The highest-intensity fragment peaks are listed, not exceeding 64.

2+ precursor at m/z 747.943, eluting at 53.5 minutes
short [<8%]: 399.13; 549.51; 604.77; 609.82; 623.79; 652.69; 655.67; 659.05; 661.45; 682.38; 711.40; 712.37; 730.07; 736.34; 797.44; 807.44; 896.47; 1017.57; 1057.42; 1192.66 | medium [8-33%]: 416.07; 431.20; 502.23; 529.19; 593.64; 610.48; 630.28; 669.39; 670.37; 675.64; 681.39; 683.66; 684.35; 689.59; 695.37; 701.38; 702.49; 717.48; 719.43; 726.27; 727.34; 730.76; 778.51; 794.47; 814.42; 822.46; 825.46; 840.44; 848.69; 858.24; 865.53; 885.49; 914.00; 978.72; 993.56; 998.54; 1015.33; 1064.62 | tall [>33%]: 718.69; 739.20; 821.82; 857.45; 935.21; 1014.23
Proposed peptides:
- VVAAGVLALAQAQQR, almost certain, 99%
Formula: C65H115N21O19
Theoretical neutral mass: 1493.8678 Da
Matched intensity: 34%
Backbone bonds with an ion: 9 of 14
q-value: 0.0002
Protein: DsrE family protein (BAE27_13870, A0A1E7YU76)
Measured neutral mass: 1493.871 Da
Residues whose order the peaks leave open: V1-G5, Q14-R15
Peak labels: {"precursor-H2O^2": 739.20, "y6": 701.38, "y5": 630.28, "b10": 865.53, "y4": 502.23, "b9": 794.47, "b12": 1064.62, "b8": 681.39, "y7": 814.42, "b11": 993.56, "y3": 431.20, "y9": 998.54, "y8": 885.49, "y6-NH3": 684.35, "b7": 610.48, "y6 iso1": 702.49, "b13": 1192.66, "y10^2": 549.51, "y7-NH3": 797.44, "b8 iso1": 682.38}

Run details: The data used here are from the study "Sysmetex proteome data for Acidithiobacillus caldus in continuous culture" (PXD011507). In terms of species, the sample is from Acidithiobacillus caldus. The sample: strain: DSM 8584; genome: GCF_000175575.2; setting: axenic continuous culture, 38 °C; medium: Mackintosh basal salt medium with 5 mM potassium tetrathionate, pH 2.0. Digestion was done with trypsin. Instrument used: LTQ Orbitrap Elite. Fragmentation used: CID. Low-resolution MS/MS; allow 0.5 m/z on fragment masses.